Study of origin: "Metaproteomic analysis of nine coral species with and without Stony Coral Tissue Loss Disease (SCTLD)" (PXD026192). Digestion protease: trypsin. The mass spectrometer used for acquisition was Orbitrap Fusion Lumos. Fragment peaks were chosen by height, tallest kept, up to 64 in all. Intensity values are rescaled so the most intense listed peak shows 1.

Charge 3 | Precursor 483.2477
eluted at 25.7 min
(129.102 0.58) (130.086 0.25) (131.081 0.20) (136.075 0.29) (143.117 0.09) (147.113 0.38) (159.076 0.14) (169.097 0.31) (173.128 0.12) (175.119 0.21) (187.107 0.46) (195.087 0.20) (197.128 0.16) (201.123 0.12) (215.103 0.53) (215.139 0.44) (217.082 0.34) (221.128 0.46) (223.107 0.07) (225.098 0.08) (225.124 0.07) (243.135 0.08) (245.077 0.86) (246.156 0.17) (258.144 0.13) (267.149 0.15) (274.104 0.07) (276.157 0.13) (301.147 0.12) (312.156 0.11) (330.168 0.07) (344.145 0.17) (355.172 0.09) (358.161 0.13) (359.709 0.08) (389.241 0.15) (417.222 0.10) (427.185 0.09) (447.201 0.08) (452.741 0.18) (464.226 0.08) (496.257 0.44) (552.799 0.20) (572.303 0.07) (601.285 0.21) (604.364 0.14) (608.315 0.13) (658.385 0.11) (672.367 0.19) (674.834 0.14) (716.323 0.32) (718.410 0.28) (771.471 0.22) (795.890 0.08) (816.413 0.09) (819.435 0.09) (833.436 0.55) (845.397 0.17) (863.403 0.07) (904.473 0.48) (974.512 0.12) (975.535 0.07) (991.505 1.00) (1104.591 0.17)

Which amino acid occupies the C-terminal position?
Lysine [K].

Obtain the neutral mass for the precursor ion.
1446.721 Da, i.e. (m/z − 1.00728) × 3.

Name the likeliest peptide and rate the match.
1. VDELSAN[Deamidated]NSKLEK | firm, 99%

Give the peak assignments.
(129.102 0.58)[y1-H2O] (130.086 0.25)[y1-NH3] (131.081 0.20)[int(SA-CO)] (136.075 0.29)[none] (143.117 0.09)[none] (147.113 0.38)[y1] (159.076 0.14)[int(SA)] (169.097 0.31)[none] (173.128 0.12)[int(LS-CO)] (175.119 0.21)[none] (187.107 0.46)[a2] (195.087 0.20)[none] (197.128 0.16)[none] (201.123 0.12)[int(LS)] (215.103 0.53)[b2] (215.139 0.44)[int(EL-CO)] (217.082 0.34)[int(DE-CO)] (221.128 0.46)[none] (223.107 0.07)[none] (225.098 0.08)[none] (225.124 0.07)[int(EL-H2O)] (243.135 0.08)[int(EL)] (245.077 0.86)[int(DE)] (246.156 0.17)[none] (258.144 0.13)[y2-H2O] (267.149 0.15)[none] (274.104 0.07)[int(SAN[Deamidated])] (276.157 0.13)[y2] (301.147 0.12)[none] (312.156 0.11)[int(ELS-H2O)] (330.168 0.07)[int(ELS)] (344.145 0.17)[b3] (355.172 0.09)[none] (358.161 0.13)[int(DEL)] (359.709 0.08)[y6 2+] (389.241 0.15)[y3] (417.222 0.10)[y7 2+] (427.185 0.09)[none] (447.201 0.08)[none] (452.741 0.18)[y8 2+] (464.226 0.08)[none] (496.257 0.44)[y9 2+] (552.799 0.20)[y10 2+] (572.303 0.07)[none] (601.285 0.21)[none] (604.364 0.14)[y5] (608.315 0.13)[y11-H2O 2+] (658.385 0.11)[none] (672.367 0.19)[none] (674.834 0.14)[y12 2+] (716.323 0.32)[none] (718.410 0.28)[y6] (771.471 0.22)[none] (795.890 0.08)[none] (816.413 0.09)[y7-NH3] (819.435 0.09)[none] (833.436 0.55)[y7] (845.397 0.17)[none] (863.403 0.07)[none] (904.473 0.48)[y8] (974.512 0.12)[none] (975.535 0.07)[none] (991.505 1.00)[y9] (1104.591 0.17)[y10]

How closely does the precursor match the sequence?
We calculate m/z 483.2473, so the error is +0.7 ppm.

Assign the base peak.
Assignment for m/z 991.505: y9, i.e. the last 9 residues (SANNSKLEK), charge 1+.

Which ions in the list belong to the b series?
b2 and b3.

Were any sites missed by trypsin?
Uncut after K10; total 1.